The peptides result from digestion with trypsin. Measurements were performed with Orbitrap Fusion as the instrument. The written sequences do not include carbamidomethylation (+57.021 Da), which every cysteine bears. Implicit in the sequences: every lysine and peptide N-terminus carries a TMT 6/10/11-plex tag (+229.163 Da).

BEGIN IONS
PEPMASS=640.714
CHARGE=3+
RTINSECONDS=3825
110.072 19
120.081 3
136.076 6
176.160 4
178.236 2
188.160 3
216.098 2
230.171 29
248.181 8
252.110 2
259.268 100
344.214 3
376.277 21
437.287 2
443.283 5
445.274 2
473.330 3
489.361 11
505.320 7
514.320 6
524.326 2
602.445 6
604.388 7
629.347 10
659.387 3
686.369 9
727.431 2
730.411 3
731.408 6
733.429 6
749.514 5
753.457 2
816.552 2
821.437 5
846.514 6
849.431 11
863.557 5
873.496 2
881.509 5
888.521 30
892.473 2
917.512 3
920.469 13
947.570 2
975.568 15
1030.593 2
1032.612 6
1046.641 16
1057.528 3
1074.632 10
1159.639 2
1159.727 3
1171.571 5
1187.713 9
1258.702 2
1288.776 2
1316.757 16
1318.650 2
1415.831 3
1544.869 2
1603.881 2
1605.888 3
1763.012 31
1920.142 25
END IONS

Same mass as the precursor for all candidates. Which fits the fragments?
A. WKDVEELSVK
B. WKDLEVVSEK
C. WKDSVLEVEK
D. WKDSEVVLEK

WKDSVLEVEK (C).

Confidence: 90%
Annotated peaks:
tag ion 230.171
y(1) 376.277
y(2) 505.320
y(3) 604.388
y(4) 733.429
y(5) 846.514
a(4) 947.570
b(4) 975.568
y(7) 1032.612
a(5) 1046.641
b(5) 1074.632
a(6) 1159.727
b(6) 1187.713
b(7) 1316.757
b(8) 1415.831
b(9) 1544.869
precursor 1920.142